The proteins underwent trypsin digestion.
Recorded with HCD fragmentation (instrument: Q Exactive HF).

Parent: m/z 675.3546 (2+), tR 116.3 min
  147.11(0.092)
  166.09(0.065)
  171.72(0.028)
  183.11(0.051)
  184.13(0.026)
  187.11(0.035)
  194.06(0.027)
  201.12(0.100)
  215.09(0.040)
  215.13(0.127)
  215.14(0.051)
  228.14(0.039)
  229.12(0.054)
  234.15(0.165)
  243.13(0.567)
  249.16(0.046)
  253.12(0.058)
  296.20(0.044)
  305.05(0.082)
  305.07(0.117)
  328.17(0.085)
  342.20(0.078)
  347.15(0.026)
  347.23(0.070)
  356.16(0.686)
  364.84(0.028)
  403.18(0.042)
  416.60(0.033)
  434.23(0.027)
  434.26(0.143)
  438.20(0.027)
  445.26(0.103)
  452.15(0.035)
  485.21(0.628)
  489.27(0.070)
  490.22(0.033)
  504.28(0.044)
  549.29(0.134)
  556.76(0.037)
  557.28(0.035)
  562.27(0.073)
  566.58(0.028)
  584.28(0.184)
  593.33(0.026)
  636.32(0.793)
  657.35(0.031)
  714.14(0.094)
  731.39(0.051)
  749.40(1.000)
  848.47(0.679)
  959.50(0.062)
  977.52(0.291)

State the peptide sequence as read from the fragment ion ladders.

Since the precursor at m/z 675.3546 has charge 2+, its neutral mass is 1348.695 Da.

y series read C-terminus first; origin at water plus a proton (19.018):
y1 147.11: +128.09 = K
y2 234.15: +87.04 = S
y3 347.23: +113.08 = L/I
y4 434.26: +87.03 = S
y5 549.29: +115.03 = D
y6 636.32: +87.03 = S
y7 749.40: +113.08 = L/I
y8 848.47: +99.07 = V
y9 977.52: +129.05 = E
What remains between the final y ion and the whole peptide (MH+)? 372.18 = a gap of unknown composition

From these steps alone: [372.18 Da]EVLSDSLSK. Mass does not tell L from I, so L stands for either.

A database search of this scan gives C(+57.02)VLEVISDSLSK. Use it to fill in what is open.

372.18 = C(+57.02)VL (calculated 372.183)
Calculated mass 1348.691 Da; observed 1348.695 Da.

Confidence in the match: 0.99
Ions assigned:
mz,ion
147.11,y1
183.11,IS-H2O internal
201.12,IS internal
215.14,LE-CO internal
229.12,EV internal
234.15,y2
243.13,LE internal
342.20,VLE internal
347.23,y3
403.18,ISDS internal
434.26,y4
489.27,y9++
549.29,y5
636.32,y6
731.39,y7-H2O
749.40,y7
848.47,y8
959.50,y9-H2O
977.52,y9